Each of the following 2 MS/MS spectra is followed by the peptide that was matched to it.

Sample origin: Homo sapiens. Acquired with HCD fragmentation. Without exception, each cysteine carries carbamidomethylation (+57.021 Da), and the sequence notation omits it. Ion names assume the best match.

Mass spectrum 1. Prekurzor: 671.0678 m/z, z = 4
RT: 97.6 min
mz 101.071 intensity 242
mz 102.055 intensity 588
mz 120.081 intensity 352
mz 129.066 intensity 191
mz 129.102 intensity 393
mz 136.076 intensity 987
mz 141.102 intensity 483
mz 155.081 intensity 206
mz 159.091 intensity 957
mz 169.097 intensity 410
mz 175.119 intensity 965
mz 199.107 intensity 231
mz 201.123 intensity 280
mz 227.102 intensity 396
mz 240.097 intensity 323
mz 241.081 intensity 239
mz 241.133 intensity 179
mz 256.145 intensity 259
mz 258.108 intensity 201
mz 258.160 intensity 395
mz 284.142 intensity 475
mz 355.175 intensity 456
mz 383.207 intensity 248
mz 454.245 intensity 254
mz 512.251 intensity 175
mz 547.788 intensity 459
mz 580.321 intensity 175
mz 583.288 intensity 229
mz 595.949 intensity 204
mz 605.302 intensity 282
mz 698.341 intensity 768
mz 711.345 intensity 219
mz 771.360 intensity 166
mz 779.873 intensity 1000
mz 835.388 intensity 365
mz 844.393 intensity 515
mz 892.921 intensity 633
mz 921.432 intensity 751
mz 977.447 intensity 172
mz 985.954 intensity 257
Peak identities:
  175.12 y1+
  580.32 y4+
  547.79 y8++
  605.30 y9++
  698.34 y10++
  779.87 y11++
  844.39 y12++
  892.92 y13++
  921.43 y14++
  985.95 y15++
  169.10 b2+
  355.18 b3+
  454.25 b4+
  583.29 b5+
  711.35 b6+
  771.36 y11-NH3++
  835.39 y12-H2O++
  141.10 a2+
  155.08 GP internal
  199.11 PE-CO internal
  227.10 PE internal
  240.10 EQ-H2O internal
  256.15 PW-CO internal
  258.11 EQ internal
  284.14 PW internal
  383.21 PWV internal
  512.25 PWVE internal
  101.07 immonium Q
  102.06 immonium E
  136.08 immonium Y
  159.09 immonium W
Ranked matches:
#1 APWVEQEGPEYWDRETQNYKR: confident
Modifications: none | Theoretical neutral mass: 2680.2306 Da | Precursor mass error: +4.3 ppm | Order taken from the database: A1-P2, R14-Q17, N18-K20

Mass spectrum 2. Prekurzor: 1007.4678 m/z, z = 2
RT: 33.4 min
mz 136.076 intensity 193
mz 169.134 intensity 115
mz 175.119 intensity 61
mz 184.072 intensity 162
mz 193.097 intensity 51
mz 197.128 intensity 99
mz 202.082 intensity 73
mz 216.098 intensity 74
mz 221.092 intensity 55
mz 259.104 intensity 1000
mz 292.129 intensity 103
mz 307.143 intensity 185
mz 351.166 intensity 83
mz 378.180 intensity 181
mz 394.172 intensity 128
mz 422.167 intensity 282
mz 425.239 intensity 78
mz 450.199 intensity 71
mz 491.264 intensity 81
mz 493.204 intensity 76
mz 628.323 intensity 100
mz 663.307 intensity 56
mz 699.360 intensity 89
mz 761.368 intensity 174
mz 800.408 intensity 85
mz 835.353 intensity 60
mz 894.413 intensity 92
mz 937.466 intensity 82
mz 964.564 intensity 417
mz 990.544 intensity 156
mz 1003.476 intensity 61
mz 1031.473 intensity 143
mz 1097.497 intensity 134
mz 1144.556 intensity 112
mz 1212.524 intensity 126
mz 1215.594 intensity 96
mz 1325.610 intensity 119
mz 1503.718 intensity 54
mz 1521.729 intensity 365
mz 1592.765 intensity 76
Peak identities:
  307.14 y2+
  378.18 y3+
  491.26 y4+
  628.32 y5+
  699.36 y6+
  800.41 y7+
  937.47 y8+
  1097.50 y9+
  1212.52 y10+
  1325.61 y11+
  663.31 y11++
  1521.73 y13+
  761.37 y13++
  1592.77 y14+
  202.08 b2+
  259.10 b3+
  422.17 b4+
  493.20 b5+
  1503.72 y13-H2O+
  184.07 b2-H2O+
  394.17 a4+
  169.13 PV-CO internal
  193.10 GY-CO internal
  197.13 PV internal
  221.09 GY internal
  292.13 AGY internal
  425.24 PVLD internal
  136.08 immonium Y
Ranked matches:
#1 (carb)-SAGYAPVLDCHTAHIACK: confident
Modifications: carbamylation on the N-terminus | Theoretical neutral mass: 2012.9197 Da | Precursor mass error: +0.7 ppm | From protein: Elongation factor 1-alpha 1 (EEF1A1, P68104) | Order taken from the database: S1-A2, P6-V7, C17-K18